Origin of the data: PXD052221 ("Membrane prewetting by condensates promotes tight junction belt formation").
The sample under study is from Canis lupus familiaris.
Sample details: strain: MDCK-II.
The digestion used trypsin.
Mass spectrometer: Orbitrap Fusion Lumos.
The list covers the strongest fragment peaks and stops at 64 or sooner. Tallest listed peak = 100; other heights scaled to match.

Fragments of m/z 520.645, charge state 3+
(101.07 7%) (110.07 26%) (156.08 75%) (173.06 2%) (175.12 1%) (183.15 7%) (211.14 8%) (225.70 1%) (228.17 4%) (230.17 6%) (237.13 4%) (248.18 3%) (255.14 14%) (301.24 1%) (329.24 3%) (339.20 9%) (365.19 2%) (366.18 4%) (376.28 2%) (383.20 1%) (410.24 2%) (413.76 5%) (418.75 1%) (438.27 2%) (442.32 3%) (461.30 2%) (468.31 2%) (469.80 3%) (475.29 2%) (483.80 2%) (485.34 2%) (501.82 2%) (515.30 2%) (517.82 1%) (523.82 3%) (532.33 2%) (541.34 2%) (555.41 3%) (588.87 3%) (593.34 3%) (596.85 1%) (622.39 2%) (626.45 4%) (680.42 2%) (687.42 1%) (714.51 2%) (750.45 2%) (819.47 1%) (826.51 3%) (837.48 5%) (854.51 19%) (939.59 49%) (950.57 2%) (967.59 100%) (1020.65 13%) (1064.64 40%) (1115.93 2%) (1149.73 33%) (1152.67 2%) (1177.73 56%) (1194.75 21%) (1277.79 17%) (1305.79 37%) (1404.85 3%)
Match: (+229.16)-VRPGAGSLPLQVH (99%)
Formula: C67[13C]4H119N20[15N]O18 | Backbone bonds with an ion: 8 of 12 | Precursor neutral mass: 1558.913 Da | Termini: one end was not made by the enzyme | Order not fixed by the main ion series: P3-S7
Peak annotations: imm. Q (101.07), imm. H (110.07), y1 (156.08), internal-LP-CO (183.15), internal-LP (211.14), cleaved tag (230.17), y2-H2O (237.13), y2 (255.14), a1 (301.24), b1 (329.24), internal-PLQ (339.20), y3-H2O (365.19), y3-NH3 (366.18), y3 (383.20), b7-H2O++ (418.75), internal-PLQV (438.27), b2-NH3 (468.31), b8-H2O++ (475.29), b2 (485.34), b9-H2O++ (523.82), y5 (593.34), b4-NH3 (622.39), b6-NH3 (750.45), a7 (826.51), b7-NH3 (837.48), b7 (854.51), a8 (939.59), b8-NH3 (950.57), b8 (967.59), b9 (1064.64), a10 (1149.73), b10 (1177.73), a11 (1277.79), b11 (1305.79), b12 (1404.85)